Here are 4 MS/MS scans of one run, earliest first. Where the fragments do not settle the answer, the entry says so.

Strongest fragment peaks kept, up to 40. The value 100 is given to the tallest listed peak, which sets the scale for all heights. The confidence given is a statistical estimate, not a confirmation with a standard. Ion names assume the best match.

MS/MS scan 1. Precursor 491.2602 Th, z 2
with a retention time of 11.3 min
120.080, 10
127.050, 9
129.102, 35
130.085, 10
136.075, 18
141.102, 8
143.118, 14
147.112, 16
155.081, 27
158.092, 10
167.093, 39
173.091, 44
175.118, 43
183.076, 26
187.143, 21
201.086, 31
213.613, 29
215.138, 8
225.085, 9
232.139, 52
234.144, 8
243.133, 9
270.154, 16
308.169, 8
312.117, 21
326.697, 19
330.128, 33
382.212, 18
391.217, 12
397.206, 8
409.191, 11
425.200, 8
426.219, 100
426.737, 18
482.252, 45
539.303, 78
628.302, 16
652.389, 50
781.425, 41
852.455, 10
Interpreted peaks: y1 at 175.118 | y2 at 232.139 | y3 at 426.219 | y4 at 539.303 | y4++ at 270.154 | y5 at 652.389 | y5++ at 326.697 | y6 at 781.425 | y6++ at 391.217 | y7++ at 426.737 | b2 at 201.086 | b3 at 330.128 | y1-NH3 at 158.092 | y3-NH3 at 409.191 | y6-H2O++ at 382.212 | b2-H2O at 183.076 | b3-H2O at 312.117 | b4-H2O at 425.200 | a2 at 173.091 | precursor-H2O++ at 482.252 | EL-CO internal at 215.138 | EL internal at 243.133 | IH(+57.02) internal at 308.169
Sequences that fit:
1) EAELIH(+57.02)GR: fairly confident
Mods: carbamidomethylation on H6; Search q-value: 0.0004; Residues whose order the peaks leave open: none

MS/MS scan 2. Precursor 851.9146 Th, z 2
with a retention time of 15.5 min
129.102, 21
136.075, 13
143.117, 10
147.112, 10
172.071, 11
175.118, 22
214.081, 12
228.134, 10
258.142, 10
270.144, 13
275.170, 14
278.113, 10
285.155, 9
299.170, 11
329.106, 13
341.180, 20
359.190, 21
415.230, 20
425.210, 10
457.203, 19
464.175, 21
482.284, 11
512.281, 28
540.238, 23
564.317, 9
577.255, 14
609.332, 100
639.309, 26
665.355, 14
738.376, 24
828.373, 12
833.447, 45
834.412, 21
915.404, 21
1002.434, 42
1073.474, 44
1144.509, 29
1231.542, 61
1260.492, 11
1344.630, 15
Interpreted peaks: y1 at 175.118 | y3 at 482.284 | y6 at 828.373 | y7 at 915.404 | y8 at 1002.434 | y9 at 1073.474 | y10 at 1144.509 | y11 at 1231.542 | y12 at 1344.630 | b4 at 359.190 | b3-H2O at 270.144 | b4-H2O at 341.180
Sequences that fit:
1) LSSALSAASSAC(+57.02)DH(+57.02)IR: leaning

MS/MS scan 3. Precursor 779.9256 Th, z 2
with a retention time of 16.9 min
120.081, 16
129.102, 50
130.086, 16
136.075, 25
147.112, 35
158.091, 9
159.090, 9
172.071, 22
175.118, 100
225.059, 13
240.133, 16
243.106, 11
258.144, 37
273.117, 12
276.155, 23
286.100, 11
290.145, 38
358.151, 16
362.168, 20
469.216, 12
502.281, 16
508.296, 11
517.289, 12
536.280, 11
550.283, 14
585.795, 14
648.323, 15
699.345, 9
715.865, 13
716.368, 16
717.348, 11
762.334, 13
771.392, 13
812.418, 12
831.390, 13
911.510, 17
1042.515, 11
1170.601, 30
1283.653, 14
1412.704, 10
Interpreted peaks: y1 at 147.112 | y2 at 276.155 | y5 at 517.289 | y6 at 648.323 | y12++ at 715.865 | b4 at 536.280 | b5 at 699.345 | b6 at 812.418 | b7 at 911.510 | b9++ at 550.283 | b10 at 1170.601 | b10++ at 585.795 | b12 at 1412.704 | y1-H2O at 129.102 | y1-NH3 at 130.086 | y2-H2O at 258.144 | a4 at 508.296 | precursor-NH3++ at 771.392 | Imm-Y at 136.075 | y12++ isotope at 716.368
Sequences that fit:
1) KNH(+57.02)VYLVMGAIEK: leaning

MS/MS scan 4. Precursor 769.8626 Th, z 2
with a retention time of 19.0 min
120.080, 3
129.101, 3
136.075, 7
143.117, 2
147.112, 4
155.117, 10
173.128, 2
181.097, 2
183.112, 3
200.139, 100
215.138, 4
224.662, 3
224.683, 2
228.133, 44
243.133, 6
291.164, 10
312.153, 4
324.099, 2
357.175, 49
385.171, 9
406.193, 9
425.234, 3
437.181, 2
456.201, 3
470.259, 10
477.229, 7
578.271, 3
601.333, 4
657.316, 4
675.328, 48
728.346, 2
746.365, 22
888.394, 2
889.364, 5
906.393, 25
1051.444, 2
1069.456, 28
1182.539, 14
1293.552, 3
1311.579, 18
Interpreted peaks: y1 at 147.112 | y3 at 291.164 | y4 at 406.193 | y5 at 477.229 | y6 at 578.271 | y7 at 675.328 | y8 at 746.365 | y9 at 906.393 | y10 at 1069.456 | y11 at 1182.539 | y12 at 1311.579 | b2 at 228.133 | b3 at 357.175 | b4 at 470.259 | y1-H2O at 129.101 | y7-H2O at 657.316 | y9-NH3 at 889.364 | y10-H2O at 1051.444 | a2 at 200.139 | IE-CO internal at 215.138 | IE internal at 243.133 | YC(+57.02) internal at 324.099 | PTAD internal at 385.171 | LYC(+57.02) internal at 437.181 | Imm-Y at 136.075
Sequences that fit:
1) (+57.02)-GIELYC(+57.02)APTADGSK: leaning

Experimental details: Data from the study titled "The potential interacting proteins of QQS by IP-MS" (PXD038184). The sample originates from Arabidopsis thaliana. The study looks for proteins that interact with QQS during Arabidopsis pollen development. Anther proteins from wild type and from plants overexpressing tagged QQS (35S:QQS-Flag or 35S:QQS-GFP) at flower stages 12-15 were immunoprecipitated with anti-Flag or GFP-Trap beads and analysed by mass spectrometry. The enzyme used for digestion was trypsin. Data were collected with HCD fragmentation on LTQ.